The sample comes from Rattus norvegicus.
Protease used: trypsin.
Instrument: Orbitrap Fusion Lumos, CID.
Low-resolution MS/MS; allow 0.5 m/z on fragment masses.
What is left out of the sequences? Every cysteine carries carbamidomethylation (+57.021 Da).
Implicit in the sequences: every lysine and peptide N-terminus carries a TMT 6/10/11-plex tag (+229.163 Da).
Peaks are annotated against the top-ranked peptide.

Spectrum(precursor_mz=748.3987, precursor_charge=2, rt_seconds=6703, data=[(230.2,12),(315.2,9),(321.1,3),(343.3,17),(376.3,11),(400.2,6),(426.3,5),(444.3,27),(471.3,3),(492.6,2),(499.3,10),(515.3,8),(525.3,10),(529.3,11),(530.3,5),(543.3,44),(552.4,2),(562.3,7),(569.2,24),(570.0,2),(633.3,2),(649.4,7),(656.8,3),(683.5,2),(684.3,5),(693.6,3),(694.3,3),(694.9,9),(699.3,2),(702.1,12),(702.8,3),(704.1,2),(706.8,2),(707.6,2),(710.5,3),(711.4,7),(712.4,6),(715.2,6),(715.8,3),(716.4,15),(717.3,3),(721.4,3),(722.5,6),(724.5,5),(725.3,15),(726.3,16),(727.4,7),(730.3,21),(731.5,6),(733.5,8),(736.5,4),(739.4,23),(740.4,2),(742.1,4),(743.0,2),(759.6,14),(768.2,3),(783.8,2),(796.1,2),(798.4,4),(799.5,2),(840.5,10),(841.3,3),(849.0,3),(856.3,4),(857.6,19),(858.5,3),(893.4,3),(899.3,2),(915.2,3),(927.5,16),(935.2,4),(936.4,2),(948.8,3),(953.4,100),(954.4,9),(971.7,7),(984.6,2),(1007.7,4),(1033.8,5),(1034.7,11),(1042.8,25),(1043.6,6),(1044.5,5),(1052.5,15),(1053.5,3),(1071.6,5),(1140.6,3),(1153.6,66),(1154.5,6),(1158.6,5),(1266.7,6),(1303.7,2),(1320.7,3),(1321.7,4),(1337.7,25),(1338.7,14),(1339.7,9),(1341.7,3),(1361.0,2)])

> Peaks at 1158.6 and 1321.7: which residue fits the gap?
The spacing of 163.1 matches tyrosine (Y), whose residue mass is 163.1.

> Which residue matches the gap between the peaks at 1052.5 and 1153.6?
The gap amounts to 101.1; the matching residue is threonine (T) at residue mass 101.0.

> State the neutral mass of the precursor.
1494.783 Da, from (m/z − 1.00728) × 2.

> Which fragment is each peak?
[(569.2, "y5"), (856.3, "y8 +ASE"), (953.4, "y9 +P"), (1052.5, "y10 +V"), (1153.6, "y11 +T"), (343.3, "b1 +I"), (444.3, "b2 +T"), (543.3, "b3 +V"), (798.4, "b6 +PAS"), (927.5, "b7 +E"), (984.6, "b8 +G"), (1071.6, "b9 +S"), (1158.6, "b10 +S"), (1321.7, "b11 +Y"), (321.1, "y2-NH3"), (426.3, "b2-H2O"), (525.3, "b3-H2O"), (1140.6, "b10-H2O"), (1303.7, "b11-H2O"), (315.2, "a1"), (515.3, "a3"), (739.4, "precursor-H2O(2+)"), (799.5, "b6 13C"), (954.4, "y9 13C"), (1154.5, "y11 13C")]

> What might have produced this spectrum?
ITVPASEGSSYR, probability 99%

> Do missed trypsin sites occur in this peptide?
No missed sites.